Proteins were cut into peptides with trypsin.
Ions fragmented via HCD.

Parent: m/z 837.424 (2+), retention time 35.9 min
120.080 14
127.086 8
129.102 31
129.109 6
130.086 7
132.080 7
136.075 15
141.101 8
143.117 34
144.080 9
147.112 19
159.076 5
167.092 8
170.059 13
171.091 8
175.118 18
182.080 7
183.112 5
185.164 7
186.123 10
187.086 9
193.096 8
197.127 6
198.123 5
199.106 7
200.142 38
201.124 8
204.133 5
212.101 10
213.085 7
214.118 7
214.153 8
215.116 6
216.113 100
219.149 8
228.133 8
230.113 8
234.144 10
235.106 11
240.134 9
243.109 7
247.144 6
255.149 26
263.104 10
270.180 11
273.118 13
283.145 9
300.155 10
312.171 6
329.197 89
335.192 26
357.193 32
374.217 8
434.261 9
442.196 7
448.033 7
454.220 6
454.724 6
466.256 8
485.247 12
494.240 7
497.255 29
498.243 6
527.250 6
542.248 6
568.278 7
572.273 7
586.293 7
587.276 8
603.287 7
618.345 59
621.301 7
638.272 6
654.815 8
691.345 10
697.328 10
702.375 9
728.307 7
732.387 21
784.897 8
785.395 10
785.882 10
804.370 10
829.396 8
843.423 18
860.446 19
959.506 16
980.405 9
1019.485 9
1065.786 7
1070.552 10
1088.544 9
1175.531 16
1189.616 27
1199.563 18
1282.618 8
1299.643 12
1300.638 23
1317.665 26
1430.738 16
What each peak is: y1-H2O (129.10), y1-NH3 (130.09), y1 (147.11), VT-H2O internal (183.11), VT internal (201.12), NP internal (212.10), a1 (216.11), VQ internal (228.13), QT internal (230.11), y2 (234.14), QN internal (243.11), a2 (329.20), y3 (335.19), b2 (357.19), y4 (434.26), b3 (485.25), b4-H2O (568.28), b4 (586.29), y6 (618.35), b5-H2O (697.33), y7 (732.39), y8-NH3 (843.42), y8 (860.45), y9 (959.51), y10-H2O (1070.55), y10 (1088.54), y11 (1189.62), y12-H2O (1299.64), y12-NH3 (1300.64), y12 (1317.67), y13 (1430.74)
Candidates, best first: {"[Carbamidomethyl]-WLQTEVQNPSVTSK": "low, 60%", "other": "low, 40%"}
Measured neutral mass: 1672.833 Da